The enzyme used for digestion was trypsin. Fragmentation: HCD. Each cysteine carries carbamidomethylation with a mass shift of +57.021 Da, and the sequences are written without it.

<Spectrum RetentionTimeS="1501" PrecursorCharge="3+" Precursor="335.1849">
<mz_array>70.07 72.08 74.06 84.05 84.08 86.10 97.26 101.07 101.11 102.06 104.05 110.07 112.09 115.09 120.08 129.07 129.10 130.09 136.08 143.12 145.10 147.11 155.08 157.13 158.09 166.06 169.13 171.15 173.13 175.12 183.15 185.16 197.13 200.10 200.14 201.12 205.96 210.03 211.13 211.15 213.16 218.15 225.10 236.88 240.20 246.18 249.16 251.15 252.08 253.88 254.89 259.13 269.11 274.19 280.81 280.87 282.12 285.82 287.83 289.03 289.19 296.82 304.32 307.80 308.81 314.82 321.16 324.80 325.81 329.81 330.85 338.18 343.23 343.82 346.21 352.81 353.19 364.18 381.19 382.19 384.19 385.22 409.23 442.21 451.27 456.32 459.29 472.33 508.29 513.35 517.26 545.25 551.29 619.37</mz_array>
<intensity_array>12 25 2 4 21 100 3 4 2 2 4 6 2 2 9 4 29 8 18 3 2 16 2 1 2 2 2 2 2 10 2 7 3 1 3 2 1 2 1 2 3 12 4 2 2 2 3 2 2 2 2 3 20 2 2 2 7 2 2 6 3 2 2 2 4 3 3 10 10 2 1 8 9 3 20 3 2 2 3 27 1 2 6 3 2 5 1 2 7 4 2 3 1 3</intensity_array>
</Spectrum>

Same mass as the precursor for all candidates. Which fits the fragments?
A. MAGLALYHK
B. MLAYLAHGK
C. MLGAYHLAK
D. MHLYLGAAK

D.

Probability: 0.99
Identified fragments: y1 = 147.11, y1^2 = 74.06, y2 = 218.15, y3 = 289.19, y3^2 = 145.10, y4 = 346.21, y5 = 459.29, b2 = 269.11, b3 = 382.19, b4 = 545.25, y1-H2O = 129.10, y1-NH3 = 130.09, y2-H2O = 200.14, y2-NH3 = 201.12, b3-H2O = 364.18, a4 = 517.26, internal GA-CO = 101.07, internal GA = 129.07, internal GAA = 200.10, internal HL = 251.15, K-NH3 immonium = 84.08, L/I immonium = 86.10, K immonium = 101.11, M immonium = 104.05, H immonium = 110.07, Y immonium = 136.08